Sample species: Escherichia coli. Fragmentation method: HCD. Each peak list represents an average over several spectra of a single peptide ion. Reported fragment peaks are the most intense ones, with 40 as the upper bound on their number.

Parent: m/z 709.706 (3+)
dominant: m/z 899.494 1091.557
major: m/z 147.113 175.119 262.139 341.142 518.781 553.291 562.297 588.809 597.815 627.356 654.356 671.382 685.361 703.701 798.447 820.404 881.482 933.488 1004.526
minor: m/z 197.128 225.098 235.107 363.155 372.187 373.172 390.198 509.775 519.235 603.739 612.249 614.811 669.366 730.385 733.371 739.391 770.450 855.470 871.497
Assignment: RAAELSGLTHSAISTIEQDK
Match probability: 99%
Chemical formula: C89H151N27O33 | Intensity explained: 76% | Bond coverage: 12 of 19 | Organism: Escherichia coli | Residues the ladder does not order: R1-G7, T15-I16
Assignments: y1 at 147.113, y2 at 262.139, y3 at 390.198, y4 at 519.235, y6 at 733.371, y7 at 820.404, y8 at 933.488, y9 at 1004.526, y10 at 1091.557, y11(2+) at 614.811, b7 at 685.361, b8 at 798.447, b9 at 899.494, b10(2+) at 518.781, b11(2+) at 562.297, b12(2+) at 597.815, b13(2+) at 654.356, y3-H2O at 372.187, y3-NH3 at 373.172, b9-H2O at 881.482, b10-H2O(2+) at 509.775, b11-H2O(2+) at 553.291, b12-H2O(2+) at 588.809, b15-H2O(2+) at 739.391, a8 at 770.450, a9 at 871.497, precursor-H2O(3+) at 703.701, internal-HS at 225.098